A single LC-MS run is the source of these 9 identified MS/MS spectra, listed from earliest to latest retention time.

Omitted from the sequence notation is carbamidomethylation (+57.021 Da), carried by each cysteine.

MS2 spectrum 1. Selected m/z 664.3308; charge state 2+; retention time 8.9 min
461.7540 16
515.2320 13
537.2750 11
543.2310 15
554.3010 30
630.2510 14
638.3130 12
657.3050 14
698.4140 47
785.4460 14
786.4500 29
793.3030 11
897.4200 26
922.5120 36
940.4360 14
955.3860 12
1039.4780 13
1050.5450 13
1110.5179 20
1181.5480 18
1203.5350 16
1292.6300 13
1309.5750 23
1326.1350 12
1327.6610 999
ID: GYGQHSPAVAAAAK
Assignment confidence: confident, 99%
Modifications: none | Molecular formula: C58H90N18O18 | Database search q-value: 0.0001
Explained peaks:
mz,ion
461.75,y10^2
515.23,a5
543.23,b5
554.30,y12^2
630.25,b6
698.41,y8
785.45,y9
897.42,b9
922.51,y10
1039.48,b11
1050.55,y11
1110.52,b12
1181.55,b13
1327.66,prec

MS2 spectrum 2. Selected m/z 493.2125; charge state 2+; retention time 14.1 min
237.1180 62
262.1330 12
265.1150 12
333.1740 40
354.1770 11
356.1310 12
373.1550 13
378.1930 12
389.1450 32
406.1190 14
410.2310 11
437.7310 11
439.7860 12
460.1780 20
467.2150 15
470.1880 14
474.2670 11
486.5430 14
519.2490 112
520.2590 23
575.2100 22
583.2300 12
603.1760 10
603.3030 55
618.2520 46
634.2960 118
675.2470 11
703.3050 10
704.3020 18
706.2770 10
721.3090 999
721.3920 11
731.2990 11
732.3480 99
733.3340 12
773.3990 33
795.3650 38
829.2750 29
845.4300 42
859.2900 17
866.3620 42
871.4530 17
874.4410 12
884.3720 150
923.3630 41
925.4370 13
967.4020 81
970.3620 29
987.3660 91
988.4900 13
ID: TYSDWADK
Assignment confidence: confident, 99%
Modifications: none | Molecular formula: C44H60N10O16 | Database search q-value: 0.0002
Explained peaks:
mz,ion
237.12,a2
265.12,b2
333.17,y3
389.15,internal SDW
460.18,internal SDWA
519.25,y4
703.31,y6-H2O
706.28,b6-H2O
721.31,y6
866.36,y7-H2O
884.37,y7

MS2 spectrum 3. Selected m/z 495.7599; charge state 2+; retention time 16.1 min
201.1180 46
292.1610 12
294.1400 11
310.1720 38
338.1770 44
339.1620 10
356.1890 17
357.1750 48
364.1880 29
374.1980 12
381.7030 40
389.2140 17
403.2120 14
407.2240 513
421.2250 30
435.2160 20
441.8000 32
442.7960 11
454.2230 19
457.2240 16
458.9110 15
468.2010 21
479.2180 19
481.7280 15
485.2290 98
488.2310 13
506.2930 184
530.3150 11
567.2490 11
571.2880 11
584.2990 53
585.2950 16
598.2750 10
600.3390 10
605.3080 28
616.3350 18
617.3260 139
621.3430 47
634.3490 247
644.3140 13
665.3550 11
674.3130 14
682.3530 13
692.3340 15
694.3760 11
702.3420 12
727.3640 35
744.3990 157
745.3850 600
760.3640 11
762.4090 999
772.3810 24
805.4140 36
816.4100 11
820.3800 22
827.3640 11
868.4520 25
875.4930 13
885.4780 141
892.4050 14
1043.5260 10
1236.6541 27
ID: DIQQVPYK
Assignment confidence: confident, 99%
Modifications: none | Molecular formula: C45H71N11O14 | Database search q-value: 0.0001
Explained peaks:
mz,ion
201.12,a2
292.16,y2-H2O
310.17,y2
339.16,b3-H2O
356.19,internal QQV
357.18,b3
381.70,y6^2
389.21,y3-H2O
407.22,y3
468.20,b4-NH3
485.23,b4
506.29,y4
584.30,b5
617.33,y5-NH3
634.35,y5
745.39,y6-NH3
762.41,y6
875.49,y7

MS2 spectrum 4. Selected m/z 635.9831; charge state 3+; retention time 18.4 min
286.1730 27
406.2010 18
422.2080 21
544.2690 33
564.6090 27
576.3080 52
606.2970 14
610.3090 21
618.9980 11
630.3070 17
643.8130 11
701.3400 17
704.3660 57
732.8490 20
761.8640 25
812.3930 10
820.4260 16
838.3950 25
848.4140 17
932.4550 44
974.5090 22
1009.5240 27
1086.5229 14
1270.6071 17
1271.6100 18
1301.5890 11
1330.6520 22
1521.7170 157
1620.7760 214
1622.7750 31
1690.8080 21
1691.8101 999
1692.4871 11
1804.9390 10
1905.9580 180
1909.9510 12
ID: TIAVGGHPSPGPMQAVSGSR
Assignment confidence: confident, 99%
Modifications: none | Molecular formula: C80H132N26O26S | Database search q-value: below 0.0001
Explained peaks:
mz,ion
286.17,b3
406.20,y4
564.61,y18^3
576.31,y6
630.31,prec-NH3^3
701.34,b15^2
704.37,y7
732.85,y15^2
820.43,b9
932.46,y9
974.51,b11
1086.52,y11
1270.61,y13
1271.61,y13+i
1330.65,b14
1521.72,y16
1620.78,y17
1691.81,y18
1804.94,y19
1905.96,prec

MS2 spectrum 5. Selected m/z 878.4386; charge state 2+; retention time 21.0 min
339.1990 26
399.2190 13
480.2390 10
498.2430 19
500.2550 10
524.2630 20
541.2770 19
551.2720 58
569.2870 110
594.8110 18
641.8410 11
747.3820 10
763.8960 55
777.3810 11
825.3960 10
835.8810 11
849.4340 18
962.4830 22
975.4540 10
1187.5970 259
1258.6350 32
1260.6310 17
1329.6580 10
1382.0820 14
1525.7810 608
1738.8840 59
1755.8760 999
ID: TEPVAAPQNTSAVDSIR
Assignment confidence: fairly confident, 90%
Modifications: none | Molecular formula: C73H122N22O28 | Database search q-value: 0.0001
Explained peaks:
mz,ion
339.20,internal PVAA
480.24,b5-H2O
498.24,b5
551.27,b6-H2O
569.29,b6
747.38,y7
777.38,b8-NH3
962.48,y9
1187.60,y11
1258.64,y12
1329.66,y13
1525.78,y15
1755.88,prec

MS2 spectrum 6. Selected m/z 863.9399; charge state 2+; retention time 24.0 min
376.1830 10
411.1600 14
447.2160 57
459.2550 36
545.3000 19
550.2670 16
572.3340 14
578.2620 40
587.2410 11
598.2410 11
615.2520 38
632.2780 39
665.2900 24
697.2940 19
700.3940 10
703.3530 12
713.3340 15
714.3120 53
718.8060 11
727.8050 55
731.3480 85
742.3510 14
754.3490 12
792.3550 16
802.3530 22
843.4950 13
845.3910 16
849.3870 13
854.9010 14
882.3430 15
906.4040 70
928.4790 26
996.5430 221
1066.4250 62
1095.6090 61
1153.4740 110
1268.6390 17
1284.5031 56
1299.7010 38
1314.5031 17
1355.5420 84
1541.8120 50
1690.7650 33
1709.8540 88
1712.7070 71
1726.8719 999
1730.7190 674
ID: GQGNAGFVPQAQLPSQK
Assignment confidence: fairly confident, 90%
Modifications: none | Molecular formula: C75H119N23O24 | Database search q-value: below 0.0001
Explained peaks:
mz,ion
411.16,b5-NH3
459.26,y4
572.33,y5
615.25,b7-NH3
632.28,b7
700.39,y6
703.35,a8
713.33,b8-H2O
714.31,b8-NH3
731.35,b8
996.54,y9
1095.61,y10
1268.64,b13
1299.70,y12
1541.81,y15
1726.87,prec

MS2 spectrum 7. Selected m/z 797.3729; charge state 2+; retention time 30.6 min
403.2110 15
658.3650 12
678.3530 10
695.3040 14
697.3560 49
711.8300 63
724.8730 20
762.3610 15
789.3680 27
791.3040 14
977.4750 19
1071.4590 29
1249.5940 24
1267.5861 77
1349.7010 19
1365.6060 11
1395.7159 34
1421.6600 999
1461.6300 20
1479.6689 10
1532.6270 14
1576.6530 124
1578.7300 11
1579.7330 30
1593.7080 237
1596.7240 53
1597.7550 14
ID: ATPGPVDDYMASLEK
Assignment confidence: fairly confident, 90%
Modifications: none | Molecular formula: C69H108N16O25S | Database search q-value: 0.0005
Explained peaks:
mz,ion
678.35,y6
1071.46,y9
1249.59,y11-H2O
1267.59,y11
1421.66,y13

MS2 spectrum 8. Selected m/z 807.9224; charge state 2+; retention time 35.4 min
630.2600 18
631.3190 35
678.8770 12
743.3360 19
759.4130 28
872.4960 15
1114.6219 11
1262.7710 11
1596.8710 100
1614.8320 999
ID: EELEELIKPMLDR
Assignment confidence: fairly confident, 90%
Modifications: none | Molecular formula: C70H119N17O24S | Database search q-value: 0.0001
Explained peaks:
mz,ion
630.26,b5
631.32,y5
678.88,y11^2
743.34,b6
759.41,y6
872.50,y7
1114.62,y9
1614.83,prec

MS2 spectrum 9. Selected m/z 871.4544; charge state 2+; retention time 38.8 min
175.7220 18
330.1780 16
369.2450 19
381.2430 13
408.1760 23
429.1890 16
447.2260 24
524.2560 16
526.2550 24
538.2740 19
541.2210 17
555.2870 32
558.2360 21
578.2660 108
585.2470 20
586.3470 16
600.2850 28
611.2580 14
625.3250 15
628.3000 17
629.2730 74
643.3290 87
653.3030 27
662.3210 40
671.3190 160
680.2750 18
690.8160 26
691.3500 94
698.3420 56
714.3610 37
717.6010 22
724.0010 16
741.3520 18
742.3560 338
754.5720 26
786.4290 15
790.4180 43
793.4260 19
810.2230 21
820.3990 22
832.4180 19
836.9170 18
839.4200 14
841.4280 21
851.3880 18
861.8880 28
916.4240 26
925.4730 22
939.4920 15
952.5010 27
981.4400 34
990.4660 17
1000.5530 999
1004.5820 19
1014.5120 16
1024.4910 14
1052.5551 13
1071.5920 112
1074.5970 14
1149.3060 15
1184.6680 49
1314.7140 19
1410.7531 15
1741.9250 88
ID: ALEDELAPIVIMASNR
Assignment confidence: confident, 99%
Modifications: none | Molecular formula: C75H128N20O25S | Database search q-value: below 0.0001
Explained peaks:
mz,ion
447.23,y4
558.24,b5
578.27,y5
643.33,a6
653.30,b6-H2O
671.32,b6
691.35,y6
714.36,a7
742.36,b7
790.42,y7
1000.55,y9
1071.59,y10
1184.67,y11

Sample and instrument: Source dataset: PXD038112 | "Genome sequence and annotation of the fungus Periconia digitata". Derived from Periconia digitata. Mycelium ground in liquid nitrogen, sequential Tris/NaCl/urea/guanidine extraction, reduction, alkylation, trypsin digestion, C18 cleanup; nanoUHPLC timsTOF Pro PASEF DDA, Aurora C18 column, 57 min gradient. Sample details: strain: Y3 (CNCM I-4278); material: mycelium. Proteolysis: trypsin. The mass spectrometer was timsTOF Pro.